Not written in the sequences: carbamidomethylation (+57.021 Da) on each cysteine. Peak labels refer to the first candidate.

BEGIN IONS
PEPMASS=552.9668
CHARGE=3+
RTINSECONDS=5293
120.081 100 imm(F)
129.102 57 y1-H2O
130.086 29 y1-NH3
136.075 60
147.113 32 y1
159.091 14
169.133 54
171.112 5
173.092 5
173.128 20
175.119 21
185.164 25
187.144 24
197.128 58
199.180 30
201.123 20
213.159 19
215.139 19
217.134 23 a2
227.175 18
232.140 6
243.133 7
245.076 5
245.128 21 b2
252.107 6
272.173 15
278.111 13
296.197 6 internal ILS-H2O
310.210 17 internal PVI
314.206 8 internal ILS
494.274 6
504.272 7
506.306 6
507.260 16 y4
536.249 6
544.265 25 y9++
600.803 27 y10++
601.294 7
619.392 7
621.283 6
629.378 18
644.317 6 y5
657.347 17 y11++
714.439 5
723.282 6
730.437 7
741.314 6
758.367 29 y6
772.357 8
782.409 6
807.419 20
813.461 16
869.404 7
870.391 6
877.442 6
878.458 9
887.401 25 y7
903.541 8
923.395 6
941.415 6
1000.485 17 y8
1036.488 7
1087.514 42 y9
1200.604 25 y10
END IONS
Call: FPVILSIENHCSIK (very high)
Molecular formula: C75H121N19O21S | Calculated monoisotopic mass: 1655.8705 Da | Bonds covered: 10 of 13 | Protein: Phosphoinositide phospholipase C (MEDL_67255, A0A8S3VD46) | Residues: 241-254 | Taxon: Mytilus edulis | Measured neutral mass: 1655.879 Da | Stretches of unproven order: F1-P2, C11-I13

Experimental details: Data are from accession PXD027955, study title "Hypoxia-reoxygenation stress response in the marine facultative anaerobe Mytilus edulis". The sample is from Mytilus edulis. Sample details: material: digestive gland mitochondria; extract: phosphoprotein enrichment; treatment: hypoxia-reoxygenation (10 min anoxia, 15 min reoxygenation). The peptides come from proteins digested with trypsin. Acquisition was done on Q Exactive.